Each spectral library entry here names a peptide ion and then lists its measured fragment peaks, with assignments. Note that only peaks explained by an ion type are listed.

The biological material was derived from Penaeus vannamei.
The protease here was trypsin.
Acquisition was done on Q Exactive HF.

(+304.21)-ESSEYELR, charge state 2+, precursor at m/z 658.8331
102.055 11 immonium E
112.086 12 immonium R-NH3
136.075 34 immonium Y
158.093 17 y1-NH3
175.119 100 y1
271.175 14 y2-NH3
288.202 90 y2
434.248 45 b1
521.279 15 b2
580.306 24 y4
649.835 11 p-H2O++
737.359 32 b4
796.379 13 y6
883.416 44 y7
900.415 18 b5
1029.463 26 b6
Match confidence: firm, 99%